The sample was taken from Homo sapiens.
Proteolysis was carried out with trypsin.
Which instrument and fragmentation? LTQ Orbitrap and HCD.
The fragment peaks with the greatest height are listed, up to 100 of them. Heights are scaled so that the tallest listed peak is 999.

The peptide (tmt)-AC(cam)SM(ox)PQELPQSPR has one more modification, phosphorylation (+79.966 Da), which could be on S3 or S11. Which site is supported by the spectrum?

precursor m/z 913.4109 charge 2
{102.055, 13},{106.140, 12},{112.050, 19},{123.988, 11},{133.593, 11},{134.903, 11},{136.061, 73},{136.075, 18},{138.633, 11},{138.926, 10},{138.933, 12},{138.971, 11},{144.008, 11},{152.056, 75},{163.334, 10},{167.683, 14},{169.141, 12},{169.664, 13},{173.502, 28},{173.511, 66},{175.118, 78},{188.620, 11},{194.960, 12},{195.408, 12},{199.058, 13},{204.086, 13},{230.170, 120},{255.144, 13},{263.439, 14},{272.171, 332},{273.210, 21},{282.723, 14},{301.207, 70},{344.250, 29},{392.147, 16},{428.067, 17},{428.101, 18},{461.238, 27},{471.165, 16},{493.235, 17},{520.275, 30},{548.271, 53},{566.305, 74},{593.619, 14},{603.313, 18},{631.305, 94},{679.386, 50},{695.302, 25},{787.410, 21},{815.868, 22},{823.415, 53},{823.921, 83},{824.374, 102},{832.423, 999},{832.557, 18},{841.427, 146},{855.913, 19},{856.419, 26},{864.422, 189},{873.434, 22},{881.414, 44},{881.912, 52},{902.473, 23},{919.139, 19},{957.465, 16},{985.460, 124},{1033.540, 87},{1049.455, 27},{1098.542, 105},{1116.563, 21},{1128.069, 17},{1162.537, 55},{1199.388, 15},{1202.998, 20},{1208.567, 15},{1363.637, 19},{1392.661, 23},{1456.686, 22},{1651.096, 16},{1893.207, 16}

With the modification on S11 there is a fit to b3 at 548.271, b7 at 1049.455 and b8 at 1162.537; with it on S3 there is not. Modification site S11, peptide (tmt)-AC(cam)SM(ox)PQELPQS(ph)PR.

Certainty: 0.99
Identified fragments: 175.12 = y1; 272.17 = y2; 301.21 = b1; 461.24 = b2; 548.27 = b3; 695.30 = b4; 1049.46 = b7; 1162.54 = b8; 255.14 = y2-NH3; 566.31 = y5-H3PO4; 679.39 = y6-H3PO4; 1033.54 = y9-H3PO4; 631.31 = b4-CH4SO; 856.42 = b6-CH4SO; 985.46 = b7-CH4SO; 1098.54 = b8-CH4SO; 1456.69 = b11-H3PO4; 273.21 = a1; 520.28 = a3; 864.42 = precursor-H3PO4++; 881.41 = precursor-CH4SO++; 102.06 = imm. E; 230.17 = tag ion; 881.91 = precursor-CH4SO++ isotope